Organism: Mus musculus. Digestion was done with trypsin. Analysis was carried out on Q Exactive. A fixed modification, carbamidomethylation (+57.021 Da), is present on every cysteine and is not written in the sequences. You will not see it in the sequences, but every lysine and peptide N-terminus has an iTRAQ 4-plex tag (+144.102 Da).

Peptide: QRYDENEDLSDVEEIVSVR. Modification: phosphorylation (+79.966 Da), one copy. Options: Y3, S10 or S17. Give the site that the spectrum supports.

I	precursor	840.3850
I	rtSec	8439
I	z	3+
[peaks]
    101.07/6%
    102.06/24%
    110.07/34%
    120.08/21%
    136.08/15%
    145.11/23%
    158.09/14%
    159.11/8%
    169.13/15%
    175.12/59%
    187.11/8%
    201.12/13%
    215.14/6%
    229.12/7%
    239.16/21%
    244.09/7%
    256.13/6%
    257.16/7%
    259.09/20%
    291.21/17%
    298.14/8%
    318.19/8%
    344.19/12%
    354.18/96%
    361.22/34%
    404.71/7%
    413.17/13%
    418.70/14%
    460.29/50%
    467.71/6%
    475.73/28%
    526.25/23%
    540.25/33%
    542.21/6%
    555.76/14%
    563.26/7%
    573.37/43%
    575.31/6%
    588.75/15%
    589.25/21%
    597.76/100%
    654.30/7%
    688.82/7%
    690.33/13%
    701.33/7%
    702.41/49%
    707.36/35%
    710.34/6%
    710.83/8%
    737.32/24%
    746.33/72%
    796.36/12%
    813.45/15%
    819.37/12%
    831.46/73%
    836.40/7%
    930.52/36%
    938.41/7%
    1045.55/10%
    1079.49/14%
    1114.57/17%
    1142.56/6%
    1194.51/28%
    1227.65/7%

The site is S10, that is, QRYDENEDLS[Phospho]DVEEIVSVR. The observation of b(4)++ at 354.18, b(8)++ at 597.76 and b(4)+ at 707.36 is consistent with S10 and inconsistent with Y3. y(4)+ at 460.29, y(6)+ at 702.41 and y(7)+ at 831.46: consistent with S10, not with S17.

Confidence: very high
Fragment annotation: 101.07 -> imm(Q), 102.06 -> imm(E), 136.08 -> imm(Y), 145.11 -> intact tag, 158.09 -> y(1)-NH3+, 159.11 -> internal VS-CO, 175.12 -> y(1)+, 187.11 -> internal VS, 201.12 -> internal DL-CO, 215.14 -> b(2)++, 229.12 -> internal DL, 244.09 -> internal EN, 257.16 -> y(2)-NH3+, 259.09 -> internal EE, 344.19 -> y(3)-NH3+, 354.18 -> b(4)++, 361.22 -> y(3)+, 418.70 -> b(5)++, 460.29 -> y(4)+, 475.73 -> b(6)++, 540.25 -> b(7)++, 573.37 -> y(5)+, 575.31 -> b(3)-NH3+, 588.75 -> b(8)-H2O++, 589.25 -> b(8)-NH3++, 597.76 -> b(8)++, 654.30 -> b(9)++, 688.82 -> b(10)-H3PO4++, 690.33 -> b(4)-NH3+, 702.41 -> y(6)+, 707.36 -> b(4)+, 746.33 -> b(11)-H3PO4++, 813.45 -> y(7)-H2O+, 819.37 -> b(5)-NH3+, 831.46 -> y(7)+, 836.40 -> b(5)+, 930.52 -> y(8)+, 1045.55 -> y(9)+, 1079.49 -> b(7)+, 1114.57 -> y(10)-H3PO4+, 1194.51 -> b(8)+, 1227.65 -> y(11)-H3PO4+